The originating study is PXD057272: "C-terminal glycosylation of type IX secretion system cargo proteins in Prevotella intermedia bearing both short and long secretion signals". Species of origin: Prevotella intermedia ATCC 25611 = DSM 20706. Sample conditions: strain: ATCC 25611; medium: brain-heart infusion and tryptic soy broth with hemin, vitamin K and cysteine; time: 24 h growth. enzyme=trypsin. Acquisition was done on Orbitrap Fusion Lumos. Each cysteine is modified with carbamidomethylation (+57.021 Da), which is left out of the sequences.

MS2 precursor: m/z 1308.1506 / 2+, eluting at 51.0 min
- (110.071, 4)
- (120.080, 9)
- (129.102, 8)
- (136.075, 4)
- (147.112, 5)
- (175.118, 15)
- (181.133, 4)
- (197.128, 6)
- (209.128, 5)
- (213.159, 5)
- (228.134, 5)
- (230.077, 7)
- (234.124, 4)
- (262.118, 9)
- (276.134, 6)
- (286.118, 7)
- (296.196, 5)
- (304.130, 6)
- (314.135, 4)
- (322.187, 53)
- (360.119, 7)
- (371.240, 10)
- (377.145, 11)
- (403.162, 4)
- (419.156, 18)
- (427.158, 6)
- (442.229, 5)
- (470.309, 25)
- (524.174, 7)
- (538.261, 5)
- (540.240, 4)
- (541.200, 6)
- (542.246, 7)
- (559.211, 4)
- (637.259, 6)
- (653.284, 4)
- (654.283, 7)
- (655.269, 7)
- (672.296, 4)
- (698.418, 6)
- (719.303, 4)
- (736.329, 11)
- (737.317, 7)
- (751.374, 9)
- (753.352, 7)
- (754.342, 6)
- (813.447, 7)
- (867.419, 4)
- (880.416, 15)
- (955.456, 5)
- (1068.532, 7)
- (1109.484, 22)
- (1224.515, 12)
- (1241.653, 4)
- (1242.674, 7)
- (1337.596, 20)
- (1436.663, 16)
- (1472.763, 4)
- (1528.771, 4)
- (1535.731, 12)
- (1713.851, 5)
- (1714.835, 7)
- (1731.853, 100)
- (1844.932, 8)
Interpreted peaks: 175.118 y1 +R; 322.187 y2 +F; 538.261 y4 +TD; 751.374 y6 +NV; 880.416 y7 +E; 1109.484 y9 +ND; 1224.515 y10 +D; 1337.596 y11 +L; 1436.663 y12 +V; 1535.731 y13 +V; 1731.853 y15 +PV; 1844.932 y16 +I; 213.159 b2 +VL; 442.229 b4 +ND; 1713.851 y15-H2O; 1714.835 y15-NH3; 653.284 b6-NH3; 753.352 b7-H2O; 754.342 b7-NH3; 867.419 b8-NH3; 197.128 int(PV); 228.134 int(LN); 230.077 int(ND); 296.196 int(PVV); 120.080 imm(F)
Best match: VLNDNNTIPVVVLDNDENVTDFR
Confidence: 99%
Modifications: none
Error: -0.3 ppm
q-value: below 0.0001
Precursor neutral mass: 2614.287 Da
Order not fixed by the main ion series: V1-L2, N3-D4, N5-T7, P9-V10, N15-D16, N18-V19, T20-D21